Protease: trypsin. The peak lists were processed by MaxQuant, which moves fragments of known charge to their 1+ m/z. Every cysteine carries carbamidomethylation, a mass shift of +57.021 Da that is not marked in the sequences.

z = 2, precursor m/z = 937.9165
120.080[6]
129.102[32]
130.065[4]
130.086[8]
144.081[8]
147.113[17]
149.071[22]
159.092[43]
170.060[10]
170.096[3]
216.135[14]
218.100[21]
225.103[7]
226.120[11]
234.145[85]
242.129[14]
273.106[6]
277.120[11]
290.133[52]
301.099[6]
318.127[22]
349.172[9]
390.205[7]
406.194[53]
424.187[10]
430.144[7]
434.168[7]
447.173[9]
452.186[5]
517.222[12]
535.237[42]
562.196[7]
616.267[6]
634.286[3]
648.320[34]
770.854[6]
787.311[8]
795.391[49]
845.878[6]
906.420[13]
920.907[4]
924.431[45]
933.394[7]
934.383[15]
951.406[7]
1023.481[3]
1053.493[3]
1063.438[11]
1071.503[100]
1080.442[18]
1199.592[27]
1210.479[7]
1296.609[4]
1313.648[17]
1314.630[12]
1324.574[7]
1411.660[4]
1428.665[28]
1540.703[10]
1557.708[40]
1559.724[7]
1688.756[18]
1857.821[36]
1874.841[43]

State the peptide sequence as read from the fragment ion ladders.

The neutral mass of the precursor (m/z 937.9165, 2+) is 1873.818 Da.

Take water plus a proton (19.018) as the start and read the y series from the C-terminus:
y1 147.113: +128.095 = K
y2 234.145: +87.032 = S
y3 349.172: +115.027 = D
y4 406.194: +57.022 = G
y5 535.237: +129.043 = E
y6 648.320: +113.083 = L/I
y7 795.391: +147.071 = F
y8 924.431: +129.040 = E
y9 1071.503: +147.072 = F
y10 1199.592: +128.089 = K
y11 1313.648: +114.056 = N
y12 1428.665: +115.017 = D
y13 1557.708: +129.043 = E
y14 1688.756: +131.048 = M
Between the last y ion and the whole peptide (MH+): 186.07 = W

From a start of one proton (1.007), the b ions read from the N-terminal end:
b2 318.127: +317.120 = tentatively M + W, order unknown
b3 447.173: +129.046 = E
b4 562.196: +115.023 = D
b? 951.406: +389.210 = residues not identified by this step
b? 1080.442: +129.036 = E

Record: peptide WMEDNKFEFLEGDSK, matched; mass 1873.819 Da, calculated. Note that the steps do not separate L from I.

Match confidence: firm
Peak annotations:
ion	m/z
y1	147.113
y2	234.145
y3	349.172
y4	406.194
y5	535.237
y6	648.320
y7	795.391
y8	924.431
y9	1071.503
y10	1199.592
y11	1313.648
y12	1428.665
y13	1557.708
y14	1688.756
b2	318.127
b3	447.173
b4	562.196
b7	951.406
b8	1080.442
y1-H2O	129.102
y1-NH3	130.086
y2-H2O	216.135
y5-H2O	517.222
y8-H2O	906.420
y9-H2O	1053.493
y11-NH3	1296.609
b6-NH3	787.311
b7-H2O	933.394
b7-NH3	934.383
b9-NH3	1210.479
a2	290.133
precursor	1874.841
int(FE)	277.120
int(EFL)	390.205
int(FEF)	424.187
imm. F	120.080
imm. W	159.092